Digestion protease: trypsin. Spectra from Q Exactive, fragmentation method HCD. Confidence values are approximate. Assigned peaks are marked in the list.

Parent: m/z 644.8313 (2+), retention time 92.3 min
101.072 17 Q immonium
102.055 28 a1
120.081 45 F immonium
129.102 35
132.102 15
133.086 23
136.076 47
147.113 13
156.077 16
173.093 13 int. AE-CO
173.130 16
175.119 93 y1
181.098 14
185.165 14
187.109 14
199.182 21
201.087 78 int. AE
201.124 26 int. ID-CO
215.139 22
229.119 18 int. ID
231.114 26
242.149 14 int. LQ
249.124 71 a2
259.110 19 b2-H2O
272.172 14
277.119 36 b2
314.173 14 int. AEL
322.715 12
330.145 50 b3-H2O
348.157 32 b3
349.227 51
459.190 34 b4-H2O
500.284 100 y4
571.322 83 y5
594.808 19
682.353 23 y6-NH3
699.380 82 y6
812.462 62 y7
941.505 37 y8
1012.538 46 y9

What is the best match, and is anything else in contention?
EFAELQAPIDR - 99%

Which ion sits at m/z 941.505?
At m/z 941.505 the ion is y8, which denotes the last 8 residues (ELQAPIDR), charge 1+.

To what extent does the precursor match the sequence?
Expected m/z 644.8302; deviation +1.7 ppm.

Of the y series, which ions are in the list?
y1, y4, y5, y6, y7, y8 and y9.

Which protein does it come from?
Amine oxidase domain-containing protein (AXG93_1988s1270, A0A176VX22), residues 424 to 434 (not unique: other genes encoding it, 1).